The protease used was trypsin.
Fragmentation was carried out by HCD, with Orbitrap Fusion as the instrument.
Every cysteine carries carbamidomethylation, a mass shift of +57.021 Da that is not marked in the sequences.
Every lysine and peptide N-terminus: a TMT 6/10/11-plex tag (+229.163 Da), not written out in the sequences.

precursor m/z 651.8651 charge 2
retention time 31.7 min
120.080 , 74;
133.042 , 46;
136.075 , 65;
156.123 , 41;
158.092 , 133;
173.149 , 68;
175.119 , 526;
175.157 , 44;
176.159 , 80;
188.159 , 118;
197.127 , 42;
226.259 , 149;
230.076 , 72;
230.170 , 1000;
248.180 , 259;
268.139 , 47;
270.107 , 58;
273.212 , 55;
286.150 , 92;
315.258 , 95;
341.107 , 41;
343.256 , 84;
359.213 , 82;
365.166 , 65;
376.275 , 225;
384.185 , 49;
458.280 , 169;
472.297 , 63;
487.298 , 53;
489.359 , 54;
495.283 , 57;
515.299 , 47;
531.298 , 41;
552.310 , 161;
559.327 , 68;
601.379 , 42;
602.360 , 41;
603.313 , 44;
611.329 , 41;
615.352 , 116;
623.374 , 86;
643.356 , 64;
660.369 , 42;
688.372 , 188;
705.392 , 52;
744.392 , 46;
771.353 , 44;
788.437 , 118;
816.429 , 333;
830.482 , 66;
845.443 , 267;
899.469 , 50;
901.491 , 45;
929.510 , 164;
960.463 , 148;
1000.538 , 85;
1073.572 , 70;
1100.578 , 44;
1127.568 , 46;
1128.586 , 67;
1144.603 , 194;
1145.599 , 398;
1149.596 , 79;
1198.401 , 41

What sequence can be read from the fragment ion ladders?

Neutral mass 1301.716 Da (precursor m/z 651.8651, 2+).

Starting from water plus a proton (19.018), the y series reads from the C-terminus:
y1 175.119: +156.101 = R
y? 487.298: +312.179 = a gap, left open
y? 615.352: +128.054 = Q
y? 744.392: +129.040 = E
y? 845.443: +101.051 = T
y? 960.463: +115.020 = D
Last y -> MH+ (whole peptide): 342.26 = L/I with the terminal +229.16

Stepping through the b ions from the N-terminus, beginning from a proton (1.007):
b1 343.256: +342.249 = L/I with the terminal +229.16
b2 458.280: +115.024 = D
b3 559.327: +101.047 = T
b4 688.372: +129.045 = E
b5 816.429: +128.057 = Q
b6 929.510: +113.081 = L/I
b7 1000.538: +71.028 = A
Last b -> MH+ - H2O (whole peptide): 284.17 = a gap that fits Q + R (order open)

Given the precursor mass, the b ion at 1000.538 and the y ion at 175.119 break bonds that are 128.07 apart: Q

Match: LDTEQLAQR, calculated mass 1301.714 Da. Caveat: nothing in these steps tells L from I.

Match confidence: near certain, 99%
Assigned peaks: 158.092 -> y1-NH3; 175.119 -> y1; 230.170 -> whole tag; 286.150 -> y2-NH3; 315.258 -> a1; 343.256 -> b1; 458.280 -> b2; 487.298 -> y4; 559.327 -> b3; 615.352 -> y5; 643.356 -> precursor-NH3 2+; 660.369 -> a4; 688.372 -> b4; 744.392 -> y6; 788.437 -> a5; 816.429 -> b5; 845.443 -> y7; 929.510 -> b6; 960.463 -> y8; 1000.538 -> b7